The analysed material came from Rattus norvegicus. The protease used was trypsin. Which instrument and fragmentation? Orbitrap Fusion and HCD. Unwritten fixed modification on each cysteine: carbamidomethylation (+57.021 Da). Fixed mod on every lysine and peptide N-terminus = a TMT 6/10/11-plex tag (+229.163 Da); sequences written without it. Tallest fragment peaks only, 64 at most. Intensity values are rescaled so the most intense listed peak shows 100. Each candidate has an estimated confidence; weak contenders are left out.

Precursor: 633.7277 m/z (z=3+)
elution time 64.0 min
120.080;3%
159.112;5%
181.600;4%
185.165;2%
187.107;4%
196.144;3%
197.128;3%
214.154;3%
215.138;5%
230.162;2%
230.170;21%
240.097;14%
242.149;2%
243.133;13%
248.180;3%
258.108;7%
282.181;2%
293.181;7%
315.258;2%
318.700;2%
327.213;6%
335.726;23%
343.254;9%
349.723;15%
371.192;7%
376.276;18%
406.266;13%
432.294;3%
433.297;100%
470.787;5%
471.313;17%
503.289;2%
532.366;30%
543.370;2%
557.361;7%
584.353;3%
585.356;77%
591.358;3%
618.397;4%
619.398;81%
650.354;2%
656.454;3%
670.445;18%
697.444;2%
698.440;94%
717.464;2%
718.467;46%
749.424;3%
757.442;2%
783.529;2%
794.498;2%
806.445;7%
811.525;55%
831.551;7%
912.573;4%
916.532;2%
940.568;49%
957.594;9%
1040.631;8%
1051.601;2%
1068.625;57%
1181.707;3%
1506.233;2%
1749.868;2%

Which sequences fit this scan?
LQNILEQIVSVGK (almost certain)

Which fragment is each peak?
159.112,int(VS-CO)
187.107,int(VS)
214.154,int(QI-CO)
215.138,int(LE-CO)
230.170,cleaved tag
240.097,int(EQ-H2O)
242.149,int(QI)
243.133,int(LE)
258.108,int(EQ)
315.258,a1
343.254,b1
371.192,int(LEQ)
376.276,y1
433.297,y2
471.313,b2
532.366,y3
557.361,a3
585.356,b3
619.398,y4
670.445,a4
698.440,b4
718.467,y5
783.529,a5
794.498,b5-NH3
811.525,b5
831.551,y6
912.573,a6
940.568,b6
1040.631,a7
1051.601,b7-NH3
1068.625,b7
1181.707,b8

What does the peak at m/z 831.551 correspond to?
mz=831.551; ion=y6; description=the last 6 residues (IVSVGK), charge 1+

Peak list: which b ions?
b1, b2, b3, b4, b5, b6, b7 and b8.